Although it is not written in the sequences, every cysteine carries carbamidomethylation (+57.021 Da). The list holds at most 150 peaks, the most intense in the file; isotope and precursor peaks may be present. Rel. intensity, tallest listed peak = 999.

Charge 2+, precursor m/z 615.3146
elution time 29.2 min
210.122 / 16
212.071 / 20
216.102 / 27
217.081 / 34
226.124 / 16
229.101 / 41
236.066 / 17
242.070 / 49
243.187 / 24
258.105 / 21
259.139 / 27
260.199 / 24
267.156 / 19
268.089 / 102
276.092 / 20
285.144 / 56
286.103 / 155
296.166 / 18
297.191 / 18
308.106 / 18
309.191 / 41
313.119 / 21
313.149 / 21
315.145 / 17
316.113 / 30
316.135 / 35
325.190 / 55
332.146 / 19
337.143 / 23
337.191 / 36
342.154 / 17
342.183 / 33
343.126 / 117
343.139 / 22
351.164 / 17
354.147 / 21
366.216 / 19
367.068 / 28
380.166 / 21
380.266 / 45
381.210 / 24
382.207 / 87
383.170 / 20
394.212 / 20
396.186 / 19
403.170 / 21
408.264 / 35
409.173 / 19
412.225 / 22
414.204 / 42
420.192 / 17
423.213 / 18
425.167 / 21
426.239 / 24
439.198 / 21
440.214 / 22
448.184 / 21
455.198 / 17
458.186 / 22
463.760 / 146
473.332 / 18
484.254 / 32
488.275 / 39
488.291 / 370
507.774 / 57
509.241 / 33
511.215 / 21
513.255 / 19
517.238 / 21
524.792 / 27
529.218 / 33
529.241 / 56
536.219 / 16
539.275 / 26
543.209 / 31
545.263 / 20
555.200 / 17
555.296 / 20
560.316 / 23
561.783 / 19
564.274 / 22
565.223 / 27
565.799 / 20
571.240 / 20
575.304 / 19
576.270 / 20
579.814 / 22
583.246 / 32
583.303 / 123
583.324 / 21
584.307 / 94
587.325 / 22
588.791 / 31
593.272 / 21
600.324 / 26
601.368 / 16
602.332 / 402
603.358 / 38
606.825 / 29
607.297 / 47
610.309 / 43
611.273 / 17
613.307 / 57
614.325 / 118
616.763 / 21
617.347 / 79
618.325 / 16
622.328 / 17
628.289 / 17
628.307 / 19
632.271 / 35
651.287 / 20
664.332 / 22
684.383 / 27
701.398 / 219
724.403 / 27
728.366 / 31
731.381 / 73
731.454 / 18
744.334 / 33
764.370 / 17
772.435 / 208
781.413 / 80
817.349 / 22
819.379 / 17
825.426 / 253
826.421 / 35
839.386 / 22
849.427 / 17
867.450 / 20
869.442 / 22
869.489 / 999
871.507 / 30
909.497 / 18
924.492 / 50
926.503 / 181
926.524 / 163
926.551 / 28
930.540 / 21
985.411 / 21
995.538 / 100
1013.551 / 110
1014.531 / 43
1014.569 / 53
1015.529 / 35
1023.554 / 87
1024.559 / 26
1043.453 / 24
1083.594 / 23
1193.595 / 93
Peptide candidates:
  DTSGPAVNPMIK: very strong
Mods: none; Bond coverage: 9 of 11; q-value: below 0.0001; Protein match: K(+)-insensitive pyrophosphate-energized proton pump (hppA, Q9A8J0); Position in protein: 684-695; Species: Caulobacter vibrioides; Observed mass: 1228.615 Da
Fragment annotation: 869.489 -> y8, 602.332 -> y5, 488.291 -> y4, 701.398 -> y6, 772.435 -> y7, 926.503 -> y9, 286.103 -> b3-H2O, 463.760 -> y9²⁺, 343.126 -> b4-H2O, 1013.551 -> y10, 995.538 -> y10-H2O, 382.207 -> PAVN internal, 229.101 -> PM internal, 217.081 -> b2, 529.218 -> b6, 342.183 -> PMI internal, 684.383 -> y6-NH3, 260.199 -> y2, 839.386 -> b9, 458.186 -> b5, 313.149 -> SGPA internal, 511.215 -> b6-H2O, 909.497 -> y9-NH3, 628.289 -> b7

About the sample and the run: This one is from Caulobacter vibrioides NA1000. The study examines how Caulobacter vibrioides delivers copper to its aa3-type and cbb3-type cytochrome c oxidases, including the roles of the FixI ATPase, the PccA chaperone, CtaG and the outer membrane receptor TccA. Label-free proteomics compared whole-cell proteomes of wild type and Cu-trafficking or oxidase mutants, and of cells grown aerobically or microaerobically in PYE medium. The sample: strain: NA1000; material: whole cells. Protease: trypsin. Instrument = timsTOF Pro.